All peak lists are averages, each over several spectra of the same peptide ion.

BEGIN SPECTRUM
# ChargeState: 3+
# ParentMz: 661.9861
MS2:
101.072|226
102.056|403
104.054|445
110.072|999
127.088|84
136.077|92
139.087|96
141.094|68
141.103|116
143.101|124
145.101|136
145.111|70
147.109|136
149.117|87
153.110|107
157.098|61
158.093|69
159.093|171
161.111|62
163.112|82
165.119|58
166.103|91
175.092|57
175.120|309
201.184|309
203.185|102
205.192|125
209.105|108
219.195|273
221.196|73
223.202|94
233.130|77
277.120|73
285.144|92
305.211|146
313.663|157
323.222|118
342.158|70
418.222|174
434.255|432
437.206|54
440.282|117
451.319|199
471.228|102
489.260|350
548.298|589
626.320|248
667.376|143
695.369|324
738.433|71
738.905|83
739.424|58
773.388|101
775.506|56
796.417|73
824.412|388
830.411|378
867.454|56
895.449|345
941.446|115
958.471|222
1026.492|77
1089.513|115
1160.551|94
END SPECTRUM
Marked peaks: y1 (175.12); y3 (418.22); y4 (489.26); y5 (626.32); y5^2+ (313.66); y6 (773.39); y7 (830.41); y8 (958.47); y9 (1089.51); y10 (1160.55); b1 (434.26); b2 (548.30); b3 (695.37); b4 (824.41); b5 (895.45); b6 (1026.49); y1-17 (158.09); y8-17 (941.45); y8-17^2+ (471.23); a3 (667.38); a4 (796.42); a5 (867.45); internal-HA (209.11); internal-FE (277.12); internal-GFH (342.16); Q immonium (101.07); E immonium (102.06); M immonium (104.05); H immonium (110.07); W immonium (159.09); cleaved tag (305.21)
Best match: [iTRAQ8plex]-ENFEAMQGFHAGWR
Est. probability: 99%
Runners-up: none found
Mods: an iTRAQ 8-plex tag on the N-terminus | Calculated monoisotopic mass: 1982.9364 Da | Source protein: Lactaldehyde dehydrogenase (aldA, P25553) | Residues: 440-453

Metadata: Sample from Escherichia coli. For these spectra the fragmentation method was HCD.